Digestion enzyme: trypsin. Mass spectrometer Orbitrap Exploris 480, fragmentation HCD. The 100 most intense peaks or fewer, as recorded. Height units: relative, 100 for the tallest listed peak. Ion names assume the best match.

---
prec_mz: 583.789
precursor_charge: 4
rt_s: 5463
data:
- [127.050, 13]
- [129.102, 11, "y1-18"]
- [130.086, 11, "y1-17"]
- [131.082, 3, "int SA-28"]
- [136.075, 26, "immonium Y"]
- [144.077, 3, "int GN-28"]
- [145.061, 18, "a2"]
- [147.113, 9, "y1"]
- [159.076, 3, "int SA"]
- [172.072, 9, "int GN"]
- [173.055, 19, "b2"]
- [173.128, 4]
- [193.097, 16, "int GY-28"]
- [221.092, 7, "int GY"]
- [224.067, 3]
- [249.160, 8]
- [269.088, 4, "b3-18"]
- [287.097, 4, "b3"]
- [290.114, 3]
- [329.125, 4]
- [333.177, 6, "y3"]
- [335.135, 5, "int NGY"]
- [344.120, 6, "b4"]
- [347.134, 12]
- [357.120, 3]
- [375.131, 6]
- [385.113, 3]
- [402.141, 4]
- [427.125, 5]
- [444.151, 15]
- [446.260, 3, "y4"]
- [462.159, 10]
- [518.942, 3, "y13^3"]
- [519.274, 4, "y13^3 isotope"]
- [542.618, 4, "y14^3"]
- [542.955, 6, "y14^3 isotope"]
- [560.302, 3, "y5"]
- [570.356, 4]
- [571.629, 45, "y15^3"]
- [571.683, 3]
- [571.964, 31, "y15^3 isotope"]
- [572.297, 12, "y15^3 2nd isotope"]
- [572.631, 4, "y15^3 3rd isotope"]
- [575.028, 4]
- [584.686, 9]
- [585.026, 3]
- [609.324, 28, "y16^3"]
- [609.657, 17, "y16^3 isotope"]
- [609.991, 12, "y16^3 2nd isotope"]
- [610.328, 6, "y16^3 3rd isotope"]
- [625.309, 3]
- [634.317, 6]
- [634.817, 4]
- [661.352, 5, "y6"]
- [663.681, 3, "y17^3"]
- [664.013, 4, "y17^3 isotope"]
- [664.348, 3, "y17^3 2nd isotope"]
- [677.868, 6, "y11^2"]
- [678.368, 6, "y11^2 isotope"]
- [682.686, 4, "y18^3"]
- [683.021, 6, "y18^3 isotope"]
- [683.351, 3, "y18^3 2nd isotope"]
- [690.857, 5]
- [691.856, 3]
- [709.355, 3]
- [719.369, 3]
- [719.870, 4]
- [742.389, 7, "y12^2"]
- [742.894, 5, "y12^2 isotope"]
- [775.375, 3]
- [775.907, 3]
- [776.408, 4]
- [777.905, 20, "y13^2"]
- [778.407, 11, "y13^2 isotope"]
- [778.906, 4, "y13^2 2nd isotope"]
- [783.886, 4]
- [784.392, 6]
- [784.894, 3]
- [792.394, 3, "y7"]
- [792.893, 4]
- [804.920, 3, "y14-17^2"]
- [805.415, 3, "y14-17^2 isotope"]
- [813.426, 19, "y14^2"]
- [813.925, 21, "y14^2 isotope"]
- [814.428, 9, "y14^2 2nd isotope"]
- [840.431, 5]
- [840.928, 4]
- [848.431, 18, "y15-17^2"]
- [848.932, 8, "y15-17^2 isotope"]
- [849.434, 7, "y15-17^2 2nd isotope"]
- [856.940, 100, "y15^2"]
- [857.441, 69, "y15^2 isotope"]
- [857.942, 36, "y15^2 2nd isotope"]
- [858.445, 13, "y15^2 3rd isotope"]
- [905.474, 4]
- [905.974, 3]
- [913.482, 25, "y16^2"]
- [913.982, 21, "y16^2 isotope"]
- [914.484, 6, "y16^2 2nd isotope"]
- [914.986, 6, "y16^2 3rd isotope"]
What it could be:
  DGNGYISAAELRH(cam)VMTNLGEK (65%)
Observed mass: 2331.127 Da